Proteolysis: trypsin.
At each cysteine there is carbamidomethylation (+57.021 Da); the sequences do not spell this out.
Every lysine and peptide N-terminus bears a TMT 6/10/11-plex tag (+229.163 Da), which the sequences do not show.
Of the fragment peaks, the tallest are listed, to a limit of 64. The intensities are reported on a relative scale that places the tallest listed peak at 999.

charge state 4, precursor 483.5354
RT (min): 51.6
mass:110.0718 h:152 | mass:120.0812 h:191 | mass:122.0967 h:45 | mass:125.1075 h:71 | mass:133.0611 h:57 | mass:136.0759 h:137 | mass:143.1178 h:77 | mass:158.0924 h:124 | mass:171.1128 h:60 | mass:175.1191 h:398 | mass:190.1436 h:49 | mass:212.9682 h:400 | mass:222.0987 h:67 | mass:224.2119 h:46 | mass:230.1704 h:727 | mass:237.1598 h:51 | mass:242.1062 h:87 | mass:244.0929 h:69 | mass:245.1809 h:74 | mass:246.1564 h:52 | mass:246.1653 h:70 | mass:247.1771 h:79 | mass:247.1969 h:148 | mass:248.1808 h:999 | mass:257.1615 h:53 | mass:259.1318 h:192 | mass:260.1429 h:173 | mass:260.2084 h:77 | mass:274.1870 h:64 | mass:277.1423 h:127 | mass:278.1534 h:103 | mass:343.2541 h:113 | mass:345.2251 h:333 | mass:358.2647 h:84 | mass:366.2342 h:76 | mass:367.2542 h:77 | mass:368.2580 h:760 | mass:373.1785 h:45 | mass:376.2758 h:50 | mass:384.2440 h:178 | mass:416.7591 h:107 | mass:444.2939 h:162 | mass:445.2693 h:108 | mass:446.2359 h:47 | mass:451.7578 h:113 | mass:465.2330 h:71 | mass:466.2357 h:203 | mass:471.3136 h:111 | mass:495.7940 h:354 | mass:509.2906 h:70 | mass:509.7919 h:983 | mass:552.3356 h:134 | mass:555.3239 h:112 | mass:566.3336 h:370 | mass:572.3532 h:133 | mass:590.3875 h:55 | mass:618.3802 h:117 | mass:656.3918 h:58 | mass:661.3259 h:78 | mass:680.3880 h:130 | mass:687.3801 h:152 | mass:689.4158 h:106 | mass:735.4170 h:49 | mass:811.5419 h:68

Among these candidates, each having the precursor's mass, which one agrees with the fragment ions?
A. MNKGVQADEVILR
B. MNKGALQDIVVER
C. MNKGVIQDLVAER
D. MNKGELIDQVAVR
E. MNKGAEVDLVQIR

MNKGELIDQVAVR, choice D. For the b and y ions, the match counts are 3 for A, 3 for B, 3 for C, 11 for D and 3 for E.

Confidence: 0.99
Peak identities: 175.1191: y1, 274.1870: y2, 345.2251: y3, 444.2939: y4, 572.3532: y5, 687.3801: y6, 416.7591: b3++, 445.2693: b4++, 509.7919: b5++, 566.3336: b6++, 680.3880: b8++, 158.0924: y1-NH3, 257.1615: y2-NH3, 555.3239: y5-NH3, 735.4170: b9-H2O++, 230.1704: tag ion